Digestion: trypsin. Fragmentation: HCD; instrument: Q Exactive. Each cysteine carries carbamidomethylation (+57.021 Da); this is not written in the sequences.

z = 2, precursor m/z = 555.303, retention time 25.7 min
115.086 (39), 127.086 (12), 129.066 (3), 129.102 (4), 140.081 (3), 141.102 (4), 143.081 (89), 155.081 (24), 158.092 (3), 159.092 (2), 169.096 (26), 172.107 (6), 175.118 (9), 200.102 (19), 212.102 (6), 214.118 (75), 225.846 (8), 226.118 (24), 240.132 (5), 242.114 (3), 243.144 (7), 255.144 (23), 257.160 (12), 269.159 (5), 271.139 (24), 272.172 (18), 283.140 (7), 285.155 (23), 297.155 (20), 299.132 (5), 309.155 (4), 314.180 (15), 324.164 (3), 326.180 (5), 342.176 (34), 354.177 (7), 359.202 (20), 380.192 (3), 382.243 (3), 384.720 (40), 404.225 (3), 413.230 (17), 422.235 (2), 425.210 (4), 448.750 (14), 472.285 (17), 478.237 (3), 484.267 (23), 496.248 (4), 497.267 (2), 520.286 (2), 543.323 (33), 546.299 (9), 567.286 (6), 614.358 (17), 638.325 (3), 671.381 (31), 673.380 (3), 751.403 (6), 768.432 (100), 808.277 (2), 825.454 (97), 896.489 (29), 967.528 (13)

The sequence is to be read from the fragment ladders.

A neutral mass of 1108.591 Da follows from the precursor at m/z 555.303 with charge 2+.

y ladder, starting at 19.018 for water plus a proton, read from the C-terminus:
y1 175.118: +156.100 = R
y2 272.172: +97.054 = P
y3 359.202: +87.030 = S
y4 472.285: +113.083 = L/I
y5 543.323: +71.038 = A
y6 614.358: +71.035 = A
y7 671.381: +57.023 = G
y8 768.432: +97.051 = P
y9 825.454: +57.022 = G
y10 896.489: +71.035 = A
y11 967.528: +71.039 = A
MH+ exceeds the last y ion by 142.07, corresponding to maybe A + A

In the b series, reading runs from the N-terminus and begins at a proton (1.007):
b2 143.081: +142.074 = maybe A + A
b3 214.118: +71.037 = A
b4 285.155: +71.037 = A
b5 342.176: +57.021 = G
b7 496.248: +154.072 = a mass that would fit G + P
b8 567.286: +71.038 = A
b9 638.325: +71.039 = A
b10 751.403: +113.078 = L/I
Going from the last b ion to the whole peptide (MH+ minus water): 340.19 = an open gap

Reading, N- to C-terminus: <gap 142.074>AAGPGAALSPR (unresolved stretches are given as masses). Mass does not tell L from I, so L stands for either.

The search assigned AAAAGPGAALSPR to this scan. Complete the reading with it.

142.074 = AA (calculated 142.074)
The whole peptide comes to 1108.599 Da, against 1108.591 measured.

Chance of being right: 0.99
Peak assignments: a2 = 115.086, int. GP-CO = 127.086, int. AG = 129.066, b2 = 143.081, int. GP = 155.081, y1-NH3 = 158.092, y1 = 175.118, int. AAG = 200.102, int. GPG = 212.102, b3 = 214.118, int. AGP = 226.118, y2-NH3 = 255.144, a4 = 257.160, int. AAAG = 271.139, y2 = 272.172, int. AGPG = 283.140, b4 = 285.155, int. AAGP = 297.155, a5 = 314.180, b5-H2O = 324.164, b5 = 342.176, y3 = 359.202, y8++ = 384.720, y9-H2O++ = 404.225, y9++ = 413.230, y10++ = 448.750, y4 = 472.285, b7-H2O = 478.237, y11++ = 484.267, b7 = 496.248, int. PGAALS = 497.267, y5 = 543.323, precursor-H2O++ = 546.299, b8 = 567.286, y6 = 614.358, b9 = 638.325, y7 = 671.381, b10 = 751.403, y8 = 768.432, y9 = 825.454, y10 = 896.489, y11 = 967.528